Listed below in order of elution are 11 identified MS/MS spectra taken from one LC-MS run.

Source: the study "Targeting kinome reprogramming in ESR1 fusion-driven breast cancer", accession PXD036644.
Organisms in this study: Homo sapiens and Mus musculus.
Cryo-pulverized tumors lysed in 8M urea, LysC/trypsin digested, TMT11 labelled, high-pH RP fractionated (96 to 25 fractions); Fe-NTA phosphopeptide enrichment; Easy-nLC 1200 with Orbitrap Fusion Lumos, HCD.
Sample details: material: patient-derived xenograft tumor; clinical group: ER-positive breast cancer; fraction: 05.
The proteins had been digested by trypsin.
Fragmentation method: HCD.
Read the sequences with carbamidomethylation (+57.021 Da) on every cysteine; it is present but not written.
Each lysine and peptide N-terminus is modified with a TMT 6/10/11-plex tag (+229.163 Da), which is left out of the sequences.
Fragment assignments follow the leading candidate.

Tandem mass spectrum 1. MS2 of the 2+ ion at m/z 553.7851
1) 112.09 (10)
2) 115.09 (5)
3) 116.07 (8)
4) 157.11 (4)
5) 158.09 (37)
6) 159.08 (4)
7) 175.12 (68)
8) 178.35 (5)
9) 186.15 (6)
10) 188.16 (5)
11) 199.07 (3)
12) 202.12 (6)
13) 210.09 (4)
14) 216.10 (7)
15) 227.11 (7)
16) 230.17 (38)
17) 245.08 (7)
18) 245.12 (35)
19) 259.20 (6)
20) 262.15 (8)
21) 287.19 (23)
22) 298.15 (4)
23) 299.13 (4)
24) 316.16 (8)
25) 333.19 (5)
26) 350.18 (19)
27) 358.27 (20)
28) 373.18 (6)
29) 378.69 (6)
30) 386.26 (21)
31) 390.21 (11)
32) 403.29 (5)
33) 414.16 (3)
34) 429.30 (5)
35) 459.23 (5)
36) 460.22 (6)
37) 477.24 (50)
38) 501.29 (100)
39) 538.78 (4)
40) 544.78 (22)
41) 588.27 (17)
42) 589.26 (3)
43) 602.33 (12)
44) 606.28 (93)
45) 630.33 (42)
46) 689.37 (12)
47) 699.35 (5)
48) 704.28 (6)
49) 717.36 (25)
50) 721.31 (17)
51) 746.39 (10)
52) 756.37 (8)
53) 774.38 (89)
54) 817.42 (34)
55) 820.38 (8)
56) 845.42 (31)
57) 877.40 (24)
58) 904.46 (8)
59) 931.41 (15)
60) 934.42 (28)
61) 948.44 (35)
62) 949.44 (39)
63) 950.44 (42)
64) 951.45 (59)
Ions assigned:
175.12: y1
262.15: y2
333.19: y3
390.21: y4
477.24: y5
606.28: y6
721.31: y7
820.38: y8
287.19: b1
386.26: b2
501.29: b3
630.33: b4
717.36: b5
774.38: b6
845.42: b7
157.11: y1-H2O
158.09: y1-NH3
245.12: y2-NH3
316.16: y3-NH3
373.18: y4-NH3
459.23: y5-H2O
460.22: y5-NH3
588.27: y6-H2O
589.26: y6-NH3
704.28: y7-NH3
699.35: b5-H2O
756.37: b6-H2O
259.20: a1
358.27: a2
602.33: a4
689.37: a5
746.39: a6
817.42: a7
544.78: prec-H2O²⁺
159.08: internal AS
216.10: internal SGA
245.08: internal DE
112.09: imm. R-NH3
230.17: cleaved tag
Ranked matches:
1. GVDESGASR (99%)

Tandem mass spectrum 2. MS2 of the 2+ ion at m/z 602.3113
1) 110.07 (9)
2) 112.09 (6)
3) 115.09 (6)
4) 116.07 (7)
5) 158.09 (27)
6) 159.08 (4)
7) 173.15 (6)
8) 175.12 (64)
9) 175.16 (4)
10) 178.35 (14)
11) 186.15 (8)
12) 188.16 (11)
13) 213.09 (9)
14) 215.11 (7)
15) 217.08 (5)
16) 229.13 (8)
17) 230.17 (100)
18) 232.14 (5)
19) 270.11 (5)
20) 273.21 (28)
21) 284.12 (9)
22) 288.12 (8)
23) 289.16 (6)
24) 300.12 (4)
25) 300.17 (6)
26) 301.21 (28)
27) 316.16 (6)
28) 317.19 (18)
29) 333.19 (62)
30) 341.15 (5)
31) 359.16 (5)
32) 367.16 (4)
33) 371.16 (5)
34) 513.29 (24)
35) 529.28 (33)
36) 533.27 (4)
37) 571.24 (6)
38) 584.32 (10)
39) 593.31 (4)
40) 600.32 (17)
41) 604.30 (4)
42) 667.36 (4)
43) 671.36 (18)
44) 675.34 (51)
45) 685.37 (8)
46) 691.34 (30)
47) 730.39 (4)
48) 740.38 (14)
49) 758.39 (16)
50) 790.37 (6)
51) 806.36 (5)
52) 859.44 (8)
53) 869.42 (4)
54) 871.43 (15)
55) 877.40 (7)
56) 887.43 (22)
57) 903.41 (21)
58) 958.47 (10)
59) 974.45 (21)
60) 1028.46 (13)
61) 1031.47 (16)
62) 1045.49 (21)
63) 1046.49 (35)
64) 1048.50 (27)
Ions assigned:
175.12: y1
232.14: y2
333.19: y3
691.34: y7
806.36: y8
903.41: y9
301.21: b1
513.29: b3
584.32: b4
685.37: b5
871.43: b7
158.09: y1-NH3
215.11: y2-NH3
316.16: y3-NH3
667.36: b5-H2O
273.21: a1
593.31: prec-H2O²⁺
270.11: internal DAT-H2O
284.12: internal PDA
288.12: internal DAT
359.16: internal DATA
571.24: internal PDATAD
112.09: imm. R-NH3
230.17: cleaved tag
Ranked matches:
1. APDATADTGR (99%)
Probably co-isolated: PSDAASEAAR, 2+, precursor 602.31. Ions: y3 317.19, b3 529.28, y5 533.27, b4 600.32, y6 604.30, b5 671.36, y7 675.34, b6 758.39, y8 790.37, y9 877.40, b7 887.43, b8 958.47

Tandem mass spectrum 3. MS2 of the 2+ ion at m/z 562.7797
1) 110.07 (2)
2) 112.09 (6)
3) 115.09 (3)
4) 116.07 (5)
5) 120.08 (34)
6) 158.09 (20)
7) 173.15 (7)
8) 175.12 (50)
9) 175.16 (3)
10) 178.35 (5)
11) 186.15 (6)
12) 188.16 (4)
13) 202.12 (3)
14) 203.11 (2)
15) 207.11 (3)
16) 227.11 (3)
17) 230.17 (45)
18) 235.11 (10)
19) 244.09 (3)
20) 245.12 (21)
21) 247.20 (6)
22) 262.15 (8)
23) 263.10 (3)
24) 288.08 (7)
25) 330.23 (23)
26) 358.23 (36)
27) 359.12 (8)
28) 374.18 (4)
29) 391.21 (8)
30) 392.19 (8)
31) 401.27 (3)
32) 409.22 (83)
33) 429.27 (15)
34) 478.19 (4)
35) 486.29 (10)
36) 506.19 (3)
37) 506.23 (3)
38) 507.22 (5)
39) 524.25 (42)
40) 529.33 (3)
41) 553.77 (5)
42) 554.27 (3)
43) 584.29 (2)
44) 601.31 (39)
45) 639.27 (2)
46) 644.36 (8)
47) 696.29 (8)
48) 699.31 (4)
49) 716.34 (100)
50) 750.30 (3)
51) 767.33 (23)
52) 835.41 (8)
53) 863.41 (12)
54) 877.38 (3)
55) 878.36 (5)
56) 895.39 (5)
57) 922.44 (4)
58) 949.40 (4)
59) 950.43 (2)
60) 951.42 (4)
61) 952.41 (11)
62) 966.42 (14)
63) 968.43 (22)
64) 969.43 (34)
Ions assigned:
175.12: y1
262.15: y2
409.22: y3
524.25: y4
639.27: y5
696.29: y6
767.33: y7
358.23: b1
429.27: b2
486.29: b3
601.31: b4
716.34: b5
863.41: b6
950.43: b7
158.09: y1-NH3
245.12: y2-NH3
391.21: y3-H2O
392.19: y3-NH3
506.23: y4-H2O
507.22: y4-NH3
750.30: y7-NH3
584.29: b4-NH3
699.31: b5-NH3
330.23: a1
401.27: a2
835.41: a6
922.44: a7
553.77: prec-H2O²⁺
554.27: prec-NH3²⁺
207.11: internal FS-CO
235.11: internal FS
244.09: internal AGD
263.10: internal DF
288.08: internal GDD
359.12: internal AGDD
112.09: imm. R-NH3
120.08: imm. F
230.17: cleaved tag
Ranked matches:
1. QAGDDFSR (99%)

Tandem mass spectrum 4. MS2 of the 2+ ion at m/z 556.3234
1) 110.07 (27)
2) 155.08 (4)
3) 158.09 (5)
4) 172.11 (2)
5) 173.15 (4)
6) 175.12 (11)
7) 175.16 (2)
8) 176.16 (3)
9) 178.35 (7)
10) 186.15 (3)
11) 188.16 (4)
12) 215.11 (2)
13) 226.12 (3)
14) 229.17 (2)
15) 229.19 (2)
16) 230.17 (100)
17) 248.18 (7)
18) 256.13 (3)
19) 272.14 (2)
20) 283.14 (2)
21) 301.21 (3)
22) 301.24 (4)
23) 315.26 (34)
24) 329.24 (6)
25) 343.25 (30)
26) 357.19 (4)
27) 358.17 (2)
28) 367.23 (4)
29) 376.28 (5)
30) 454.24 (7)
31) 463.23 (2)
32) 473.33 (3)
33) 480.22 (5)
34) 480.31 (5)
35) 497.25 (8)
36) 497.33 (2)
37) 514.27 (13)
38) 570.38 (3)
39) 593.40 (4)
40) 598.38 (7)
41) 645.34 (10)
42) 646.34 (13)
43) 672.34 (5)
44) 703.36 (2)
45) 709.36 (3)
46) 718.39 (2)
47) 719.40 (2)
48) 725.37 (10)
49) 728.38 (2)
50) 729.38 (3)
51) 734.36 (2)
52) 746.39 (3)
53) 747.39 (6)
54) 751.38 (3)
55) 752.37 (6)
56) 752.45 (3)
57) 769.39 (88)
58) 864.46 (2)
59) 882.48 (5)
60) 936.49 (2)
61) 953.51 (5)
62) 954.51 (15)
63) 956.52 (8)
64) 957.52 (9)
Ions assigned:
175.12: y1
514.27: y6
672.34: y8
769.39: y9
343.25: b1
497.33: b3
598.38: b4
752.45: b6
158.09: y1-NH3
215.11: y2-NH3
272.14: y3-NH3
497.25: y6-NH3
751.38: y9-H2O
752.37: y9-NH3
315.26: a1
570.38: a4
226.12: internal PGA
256.13: internal PGT
283.14: internal PGAG
230.17: cleaved tag
Ranked matches:
1. IPGTPGAGGR (99%)

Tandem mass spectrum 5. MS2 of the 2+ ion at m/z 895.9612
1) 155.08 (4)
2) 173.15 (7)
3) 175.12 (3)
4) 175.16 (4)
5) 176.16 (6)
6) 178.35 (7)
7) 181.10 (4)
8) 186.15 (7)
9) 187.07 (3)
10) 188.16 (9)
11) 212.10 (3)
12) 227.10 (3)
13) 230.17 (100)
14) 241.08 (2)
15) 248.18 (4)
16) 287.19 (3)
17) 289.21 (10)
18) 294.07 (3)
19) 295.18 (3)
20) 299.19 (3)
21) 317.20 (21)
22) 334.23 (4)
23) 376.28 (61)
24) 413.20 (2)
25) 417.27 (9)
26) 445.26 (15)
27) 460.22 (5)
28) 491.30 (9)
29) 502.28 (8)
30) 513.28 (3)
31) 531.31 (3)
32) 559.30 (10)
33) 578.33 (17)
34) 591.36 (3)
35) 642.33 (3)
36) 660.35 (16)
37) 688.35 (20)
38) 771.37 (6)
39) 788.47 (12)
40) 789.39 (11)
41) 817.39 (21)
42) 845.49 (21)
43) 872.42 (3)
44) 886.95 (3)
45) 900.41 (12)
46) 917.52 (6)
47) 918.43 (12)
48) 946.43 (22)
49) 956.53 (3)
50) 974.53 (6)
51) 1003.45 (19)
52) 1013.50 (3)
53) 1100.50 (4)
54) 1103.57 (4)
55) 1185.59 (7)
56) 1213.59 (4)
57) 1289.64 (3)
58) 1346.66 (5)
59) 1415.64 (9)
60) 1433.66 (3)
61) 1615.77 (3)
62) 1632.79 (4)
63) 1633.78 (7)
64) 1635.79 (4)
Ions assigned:
376.28: y1
491.30: y2
578.33: y3
788.47: y5
845.49: y6
974.53: y7
1103.57: y8
1289.64: y10
1346.66: y11
317.20: b1
445.26: b2
502.28: b3
559.30: b4
688.35: b5
817.39: b6
946.43: b7
1003.45: b8
1100.50: b9
1213.59: b10
1415.64: b12
956.53: y7-H2O
289.21: a1
417.27: a2
531.31: a4
660.35: a5
789.39: a6
918.43: a7
1185.59: a10
886.95: prec-H2O²⁺
155.08: internal GP
187.07: internal GE
413.20: internal PLSD
230.17: cleaved tag
Ranked matches:
1. SQGGEEEGPLSDK (99%)

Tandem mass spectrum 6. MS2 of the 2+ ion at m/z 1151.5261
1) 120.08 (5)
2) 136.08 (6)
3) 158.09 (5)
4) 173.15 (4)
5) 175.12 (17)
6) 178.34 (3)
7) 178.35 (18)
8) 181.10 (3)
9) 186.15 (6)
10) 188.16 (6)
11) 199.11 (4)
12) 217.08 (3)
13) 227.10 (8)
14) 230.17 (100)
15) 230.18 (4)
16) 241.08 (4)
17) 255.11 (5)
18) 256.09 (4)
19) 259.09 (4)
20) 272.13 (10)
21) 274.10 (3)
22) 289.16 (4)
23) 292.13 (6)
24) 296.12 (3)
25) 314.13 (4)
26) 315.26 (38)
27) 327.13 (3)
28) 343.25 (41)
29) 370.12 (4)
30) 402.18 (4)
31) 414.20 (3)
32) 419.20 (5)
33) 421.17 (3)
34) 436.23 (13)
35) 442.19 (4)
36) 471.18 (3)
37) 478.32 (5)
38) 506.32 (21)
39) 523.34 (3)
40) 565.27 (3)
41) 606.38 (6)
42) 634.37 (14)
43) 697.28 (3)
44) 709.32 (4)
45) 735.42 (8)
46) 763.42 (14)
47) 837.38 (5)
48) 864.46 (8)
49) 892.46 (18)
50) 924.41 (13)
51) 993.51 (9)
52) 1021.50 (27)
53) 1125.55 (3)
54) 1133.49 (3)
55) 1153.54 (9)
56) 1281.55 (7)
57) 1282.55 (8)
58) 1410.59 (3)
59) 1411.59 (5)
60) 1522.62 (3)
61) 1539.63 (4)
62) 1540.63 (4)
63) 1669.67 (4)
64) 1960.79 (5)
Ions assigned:
175.12: y1
289.16: y2
436.23: y3
565.27: y4
709.32: y6
837.38: y8
924.41: y9
1281.55: y12
1410.59: y13
1539.63: y14
343.25: b1
506.32: b2
634.37: b3
763.42: b4
892.46: b5
1021.50: b6
158.09: y1-NH3
272.13: y2-NH3
419.20: y3-NH3
1133.49: y11-NH3
315.26: a1
478.32: a2
606.38: a3
735.42: a4
864.46: a5
993.51: a6
199.11: internal PE-CO
217.08: internal ES
227.10: internal PE
241.08: internal EE-H2O
256.09: internal ESG-H2O
259.09: internal EE
274.10: internal ESG
292.13: internal YQ
296.12: internal PES-H2O
314.13: internal PES
421.17: internal YQE
442.19: internal PESGA
120.08: imm. F
136.08: imm. Y
230.17: cleaved tag
1282.55: y12 isotope
1411.59: y13 isotope
1540.63: y14 isotope
Ranked matches:
1. IYQEEEMPESGAGSEFNR (99%)

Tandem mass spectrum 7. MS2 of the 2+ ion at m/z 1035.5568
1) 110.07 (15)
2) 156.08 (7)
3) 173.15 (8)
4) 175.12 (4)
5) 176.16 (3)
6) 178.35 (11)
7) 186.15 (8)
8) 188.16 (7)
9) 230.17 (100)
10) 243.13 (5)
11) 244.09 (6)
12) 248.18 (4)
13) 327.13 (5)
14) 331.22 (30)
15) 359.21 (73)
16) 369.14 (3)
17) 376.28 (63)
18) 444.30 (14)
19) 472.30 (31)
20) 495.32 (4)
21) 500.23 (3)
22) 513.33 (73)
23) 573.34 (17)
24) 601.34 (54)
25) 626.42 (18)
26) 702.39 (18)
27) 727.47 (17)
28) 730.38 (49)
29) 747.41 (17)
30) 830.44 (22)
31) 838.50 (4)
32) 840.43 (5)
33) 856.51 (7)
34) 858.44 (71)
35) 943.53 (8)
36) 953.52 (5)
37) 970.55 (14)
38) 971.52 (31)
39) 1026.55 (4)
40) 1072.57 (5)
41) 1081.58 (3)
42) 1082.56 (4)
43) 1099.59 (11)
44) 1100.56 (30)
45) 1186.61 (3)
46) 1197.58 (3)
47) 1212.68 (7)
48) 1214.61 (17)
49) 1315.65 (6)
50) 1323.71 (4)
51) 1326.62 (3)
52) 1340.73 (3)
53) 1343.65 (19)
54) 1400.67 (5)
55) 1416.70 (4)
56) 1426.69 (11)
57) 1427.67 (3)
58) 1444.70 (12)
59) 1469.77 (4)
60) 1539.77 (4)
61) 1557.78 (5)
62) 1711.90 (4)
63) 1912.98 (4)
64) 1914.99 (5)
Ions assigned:
376.28: y1
513.33: y2
626.42: y3
727.47: y4
856.51: y5
970.55: y6
1099.59: y7
1212.68: y8
1340.73: y9
1469.77: y10
1711.90: y12
359.21: b1
472.30: b2
601.34: b3
730.38: b4
858.44: b5
971.52: b6
1100.56: b7
1214.61: b8
1343.65: b9
1444.70: b10
1557.78: b11
495.32: y2-H2O
838.50: y5-H2O
1081.58: y7-H2O
1323.71: y9-NH3
840.43: b5-H2O
953.52: b6-H2O
1082.56: b7-H2O
1197.58: b8-NH3
1326.62: b9-NH3
1426.69: b10-H2O
1427.67: b10-NH3
1539.77: b11-H2O
331.22: a1
444.30: a2
573.34: a3
702.39: a4
830.44: a5
943.53: a6
1072.57: a7
1186.61: a8
1315.65: a9
1416.70: a10
1026.55: prec-H2O²⁺
243.13: internal LE
244.09: internal EN
500.23: internal LEEQ
110.07: imm. H
230.17: cleaved tag
Ranked matches:
1. ELEEQLENETLHK (99%)

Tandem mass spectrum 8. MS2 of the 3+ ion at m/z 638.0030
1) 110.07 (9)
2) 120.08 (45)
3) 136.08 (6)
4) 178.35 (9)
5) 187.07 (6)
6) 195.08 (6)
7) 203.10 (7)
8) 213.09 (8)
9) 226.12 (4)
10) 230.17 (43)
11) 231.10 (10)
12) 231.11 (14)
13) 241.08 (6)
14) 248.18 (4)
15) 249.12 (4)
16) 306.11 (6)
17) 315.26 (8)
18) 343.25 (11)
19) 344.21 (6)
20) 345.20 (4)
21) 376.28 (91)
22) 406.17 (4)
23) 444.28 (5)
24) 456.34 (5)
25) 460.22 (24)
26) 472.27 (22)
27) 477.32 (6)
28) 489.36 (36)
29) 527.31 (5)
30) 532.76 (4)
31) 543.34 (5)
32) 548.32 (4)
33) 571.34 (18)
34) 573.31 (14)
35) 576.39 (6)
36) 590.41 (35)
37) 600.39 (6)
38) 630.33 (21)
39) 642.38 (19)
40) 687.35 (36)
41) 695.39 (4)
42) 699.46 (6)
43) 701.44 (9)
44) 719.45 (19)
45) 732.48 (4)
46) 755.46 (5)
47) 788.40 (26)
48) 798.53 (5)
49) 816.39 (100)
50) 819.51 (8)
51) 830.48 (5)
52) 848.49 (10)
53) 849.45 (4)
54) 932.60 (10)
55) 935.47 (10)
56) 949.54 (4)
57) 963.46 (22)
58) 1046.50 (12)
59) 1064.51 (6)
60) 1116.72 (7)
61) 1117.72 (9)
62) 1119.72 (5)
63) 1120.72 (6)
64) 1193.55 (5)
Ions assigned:
376.28: y1
489.36: y2
590.41: y3
719.45: y4
848.49: y5
949.54: y6
345.20: b1
460.22: b2
573.31: b3
630.33: b4
687.35: b5
816.39: b6
963.46: b7
1064.51: b8
1193.55: b9
701.44: y4-H2O
830.48: y5-H2O
1046.50: b8-H2O
788.40: a6
935.47: a7
187.07: internal GE
203.10: internal TE-CO
213.09: internal TE-H2O
231.10: internal TE
231.11: internal FT-H2O
249.12: internal FT
120.08: imm. F
230.17: cleaved tag
Ranked matches:
1. DDLGGEFTEETIK (99%)

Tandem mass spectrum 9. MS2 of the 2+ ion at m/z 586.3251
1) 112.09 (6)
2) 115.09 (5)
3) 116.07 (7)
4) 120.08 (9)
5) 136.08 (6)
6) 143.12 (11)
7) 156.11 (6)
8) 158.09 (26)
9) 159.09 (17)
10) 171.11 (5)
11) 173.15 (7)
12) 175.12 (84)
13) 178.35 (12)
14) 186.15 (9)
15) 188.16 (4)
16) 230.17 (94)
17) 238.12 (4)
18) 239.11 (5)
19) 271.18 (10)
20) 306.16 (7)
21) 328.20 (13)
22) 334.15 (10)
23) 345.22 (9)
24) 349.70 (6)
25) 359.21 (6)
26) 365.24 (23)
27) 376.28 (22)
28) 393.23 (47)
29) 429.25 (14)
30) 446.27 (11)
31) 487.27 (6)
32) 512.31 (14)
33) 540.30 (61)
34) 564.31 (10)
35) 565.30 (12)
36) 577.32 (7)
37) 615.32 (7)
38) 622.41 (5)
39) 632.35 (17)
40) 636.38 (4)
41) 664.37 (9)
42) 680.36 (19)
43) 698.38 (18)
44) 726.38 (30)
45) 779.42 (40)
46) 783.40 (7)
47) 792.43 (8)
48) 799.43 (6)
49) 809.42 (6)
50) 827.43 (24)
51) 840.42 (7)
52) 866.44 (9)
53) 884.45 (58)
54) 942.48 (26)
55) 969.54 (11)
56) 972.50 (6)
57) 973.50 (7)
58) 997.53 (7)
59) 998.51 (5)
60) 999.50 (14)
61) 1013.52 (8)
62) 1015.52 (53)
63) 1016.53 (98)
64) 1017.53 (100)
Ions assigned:
175.12: y1
345.22: y3
446.27: y4
632.35: y5
779.42: y6
393.23: b1
540.30: b2
726.38: b3
827.43: b4
884.45: b5
997.53: b6
158.09: y1-NH3
271.18: y2-NH3
328.20: y3-NH3
429.25: y4-NH3
615.32: y5-NH3
809.42: b4-H2O
866.44: b5-H2O
365.24: a1
512.31: a2
698.38: a3
799.43: a4
969.54: a6
577.32: prec-H2O²⁺
143.12: internal GL-CO
171.11: internal GL
306.16: internal FW-CO
334.15: internal FW
112.09: imm. R-NH3
120.08: imm. F
136.08: imm. Y
159.09: imm. W
230.17: cleaved tag
Ranked matches:
1. YFWTGLR (99%)

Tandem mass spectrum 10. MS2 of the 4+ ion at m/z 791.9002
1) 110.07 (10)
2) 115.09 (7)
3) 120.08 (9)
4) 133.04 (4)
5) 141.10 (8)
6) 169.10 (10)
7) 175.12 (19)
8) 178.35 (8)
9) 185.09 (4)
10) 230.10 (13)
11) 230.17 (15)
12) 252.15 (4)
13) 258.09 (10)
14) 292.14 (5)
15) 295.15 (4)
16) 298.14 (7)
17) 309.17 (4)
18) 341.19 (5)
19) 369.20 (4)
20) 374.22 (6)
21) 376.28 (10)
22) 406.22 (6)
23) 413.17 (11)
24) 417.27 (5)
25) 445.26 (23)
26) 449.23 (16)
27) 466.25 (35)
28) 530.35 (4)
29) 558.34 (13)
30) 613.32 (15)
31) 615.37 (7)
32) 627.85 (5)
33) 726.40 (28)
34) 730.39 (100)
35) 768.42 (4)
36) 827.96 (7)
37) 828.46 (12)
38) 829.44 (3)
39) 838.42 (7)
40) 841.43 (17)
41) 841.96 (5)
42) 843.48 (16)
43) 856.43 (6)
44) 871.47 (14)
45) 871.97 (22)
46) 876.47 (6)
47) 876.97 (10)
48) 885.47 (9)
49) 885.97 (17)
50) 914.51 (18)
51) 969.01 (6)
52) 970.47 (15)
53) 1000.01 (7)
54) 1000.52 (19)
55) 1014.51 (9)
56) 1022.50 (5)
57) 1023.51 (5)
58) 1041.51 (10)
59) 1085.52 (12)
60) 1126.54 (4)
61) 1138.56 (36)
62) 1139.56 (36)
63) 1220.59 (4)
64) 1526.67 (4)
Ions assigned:
175.12: y1
369.20: y3
466.25: y4
613.32: y5
726.40: y6
841.43: y7
970.47: y8
1041.51: y9
1138.56: y10
374.22: b2
445.26: b3
558.34: b4
615.37: b5
730.39: b6
843.48: b7
914.51: b8
627.85: b11²⁺
768.42: b14²⁺
841.96: b15²⁺
885.47: b16²⁺
295.15: y2-NH3
449.23: y4-NH3
1023.51: y9-H2O
876.47: b16-H2O²⁺
417.27: a3
530.35: a4
141.10: internal AP-CO
169.10: internal AP
185.09: internal PS
230.10: internal PC-CO
258.09: internal PC
292.14: internal PGH
298.14: internal PAE
341.19: internal PSR
413.17: internal PAED
110.07: imm. H
120.08: imm. F
133.04: imm. C(cam)
230.17: cleaved tag
876.97: b16-H2O²⁺ isotope
885.97: b16²⁺ isotope
1139.56: y10 isotope
Ranked matches:
1. GSALGDLAPSRPPSFSPCPAEDLFPGHR (99%)

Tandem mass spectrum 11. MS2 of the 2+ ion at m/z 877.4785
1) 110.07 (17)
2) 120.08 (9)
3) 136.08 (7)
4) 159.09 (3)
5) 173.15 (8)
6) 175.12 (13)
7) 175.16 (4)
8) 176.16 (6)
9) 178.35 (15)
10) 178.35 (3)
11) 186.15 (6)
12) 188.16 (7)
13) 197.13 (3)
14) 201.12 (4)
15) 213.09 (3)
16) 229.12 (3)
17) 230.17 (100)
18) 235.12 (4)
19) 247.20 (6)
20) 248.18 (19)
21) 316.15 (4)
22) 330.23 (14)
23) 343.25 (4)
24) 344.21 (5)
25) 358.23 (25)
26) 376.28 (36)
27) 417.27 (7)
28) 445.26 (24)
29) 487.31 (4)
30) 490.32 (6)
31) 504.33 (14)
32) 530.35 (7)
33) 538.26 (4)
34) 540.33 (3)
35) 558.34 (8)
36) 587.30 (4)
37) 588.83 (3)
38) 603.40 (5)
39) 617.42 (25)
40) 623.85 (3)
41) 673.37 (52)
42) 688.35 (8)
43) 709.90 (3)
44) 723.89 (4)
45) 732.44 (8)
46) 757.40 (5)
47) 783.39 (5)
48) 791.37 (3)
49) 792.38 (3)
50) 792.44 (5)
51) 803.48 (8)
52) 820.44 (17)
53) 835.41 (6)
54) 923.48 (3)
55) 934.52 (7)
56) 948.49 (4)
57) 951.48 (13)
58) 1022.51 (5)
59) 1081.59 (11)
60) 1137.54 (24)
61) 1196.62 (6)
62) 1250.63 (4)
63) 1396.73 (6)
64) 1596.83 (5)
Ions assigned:
376.28: y1
504.33: y2
617.42: y3
732.44: y4
803.48: y5
934.52: y6
1081.59: y7
1196.62: y8
1396.73: y10
358.23: b1
445.26: b2
558.34: b3
673.37: b4
820.44: b5
951.48: b6
1022.51: b7
1137.54: b8
1250.63: b9
487.31: y2-NH3
540.33: b3-H2O
330.23: a1
417.27: a2
530.35: a3
792.44: a5
923.48: a6
201.12: internal SI
229.12: internal ID
316.15: internal SID
120.08: imm. F
230.17: cleaved tag
Ranked matches:
1. QSIDFMADLQK (99%)